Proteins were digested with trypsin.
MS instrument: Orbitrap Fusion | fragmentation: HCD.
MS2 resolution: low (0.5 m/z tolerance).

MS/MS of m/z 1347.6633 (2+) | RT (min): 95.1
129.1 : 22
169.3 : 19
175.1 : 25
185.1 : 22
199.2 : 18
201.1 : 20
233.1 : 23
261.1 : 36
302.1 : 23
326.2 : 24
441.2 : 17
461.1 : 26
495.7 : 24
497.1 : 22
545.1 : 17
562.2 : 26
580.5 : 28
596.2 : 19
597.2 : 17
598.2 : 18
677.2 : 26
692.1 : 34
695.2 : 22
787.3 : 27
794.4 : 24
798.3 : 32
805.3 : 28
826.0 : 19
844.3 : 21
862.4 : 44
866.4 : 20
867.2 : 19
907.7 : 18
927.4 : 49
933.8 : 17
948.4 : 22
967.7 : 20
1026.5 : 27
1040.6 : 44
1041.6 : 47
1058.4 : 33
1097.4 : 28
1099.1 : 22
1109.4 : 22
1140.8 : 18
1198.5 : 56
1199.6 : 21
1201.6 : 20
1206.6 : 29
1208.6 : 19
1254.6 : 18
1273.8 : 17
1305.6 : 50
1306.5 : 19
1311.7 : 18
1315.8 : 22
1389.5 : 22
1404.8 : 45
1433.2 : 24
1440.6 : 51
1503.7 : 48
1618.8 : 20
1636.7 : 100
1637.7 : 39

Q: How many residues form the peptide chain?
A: A total of 25 residues.

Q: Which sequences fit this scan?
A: FLAETDQGPVPVEITAVEDDHVVVD (0.99)

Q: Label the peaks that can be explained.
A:
y2 or a2 233.1
b2 261.1
b4 461.1
b5 562.2
b6 677.2
b7-H2O 787.3
y7 798.3
b7 805.3
b8-H2O 844.3
b8 862.4
y8 927.4
y9 1026.5
b10 1058.4
y10 1097.4
y11 1198.5
y11 13C 1199.6
y23-H2O++ 1208.6
b12 1254.6
y12 1311.7
y13 1440.6
y15-H2O 1618.8
y15 1636.7
y15 13C 1637.7